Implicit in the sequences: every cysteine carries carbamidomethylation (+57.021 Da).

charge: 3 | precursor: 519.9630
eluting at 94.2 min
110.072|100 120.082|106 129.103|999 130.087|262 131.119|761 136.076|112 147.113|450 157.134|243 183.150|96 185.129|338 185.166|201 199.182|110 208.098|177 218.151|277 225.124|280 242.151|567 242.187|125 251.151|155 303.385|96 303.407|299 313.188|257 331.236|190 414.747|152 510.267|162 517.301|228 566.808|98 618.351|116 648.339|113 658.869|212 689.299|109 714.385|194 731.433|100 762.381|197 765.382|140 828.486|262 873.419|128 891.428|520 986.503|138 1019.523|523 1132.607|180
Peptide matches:
1. LQALIKENMGELAK 99%
Precursor error: +4.8 ppm
Intensity explained: 67%
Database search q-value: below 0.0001
Neutral mass: 1556.867 Da
Peak labels:
110.072|100 [?] 120.082|106 [?] 129.103|999 [y1-H2O] 130.087|262 [y1-NH3] 131.119|761 [?] 136.076|112 [?] 147.113|450 [y1] 157.134|243 [int. AL-CO] 183.150|96 [?] 185.129|338 [int. AL] 185.166|201 [?] 199.182|110 [?] 208.098|177 [?] 218.151|277 [y2] 225.124|280 [b2-NH3] 242.151|567 [b2] 242.187|125 [int. IK] 251.151|155 [?] 303.385|96 [?] 303.407|299 [?] 313.188|257 [b3] 331.236|190 [y3] 414.747|152 [?] 510.267|162 [y9²⁺] 517.301|228 [y5] 566.808|98 [y10²⁺] 618.351|116 [?] 648.339|113 [y6] 658.869|212 [y12²⁺] 689.299|109 [?] 714.385|194 [y13-NH3²⁺] 731.433|100 [?] 762.381|197 [y7] 765.382|140 [?] 828.486|262 [?] 873.419|128 [y8-H2O] 891.428|520 [y8] 986.503|138 [?] 1019.523|523 [y9] 1132.607|180 [y10]

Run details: Sample source (organism): Drosophila melanogaster. Protease: trypsin. Precursor fragmentation: HCD.